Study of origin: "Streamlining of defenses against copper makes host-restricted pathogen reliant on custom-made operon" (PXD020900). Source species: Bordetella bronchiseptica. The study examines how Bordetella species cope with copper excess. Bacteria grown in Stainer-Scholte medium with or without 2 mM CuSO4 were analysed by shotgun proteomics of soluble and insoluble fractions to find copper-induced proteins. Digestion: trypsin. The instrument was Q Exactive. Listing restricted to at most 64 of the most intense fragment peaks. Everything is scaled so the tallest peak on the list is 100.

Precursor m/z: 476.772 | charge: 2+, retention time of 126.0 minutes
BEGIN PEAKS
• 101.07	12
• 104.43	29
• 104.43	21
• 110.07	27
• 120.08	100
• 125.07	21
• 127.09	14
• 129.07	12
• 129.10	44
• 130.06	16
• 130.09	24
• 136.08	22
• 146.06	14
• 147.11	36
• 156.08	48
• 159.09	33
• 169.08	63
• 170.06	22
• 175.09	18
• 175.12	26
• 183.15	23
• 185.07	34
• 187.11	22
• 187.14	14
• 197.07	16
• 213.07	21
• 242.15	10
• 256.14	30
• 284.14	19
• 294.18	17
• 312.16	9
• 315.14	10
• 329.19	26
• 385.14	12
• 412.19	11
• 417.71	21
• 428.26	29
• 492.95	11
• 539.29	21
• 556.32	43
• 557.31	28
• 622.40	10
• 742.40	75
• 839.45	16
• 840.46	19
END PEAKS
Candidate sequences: {"LPWQVGPR": "near certain"}
Chemical formula: C45H69N13O10
Species: Bordetella bronchiseptica
Observed mass: 951.529 Da
Order taken from the database: G6-P7
Marked peaks: 101.07 (immonium Q), 159.09 (immonium W), 175.12 (y1), 183.15 (a2), 312.16 (y3-NH3), 329.19 (y3), 428.26 (y4), 539.29 (y5-NH3), 556.32 (y5), 742.40 (y6), 839.45 (y7)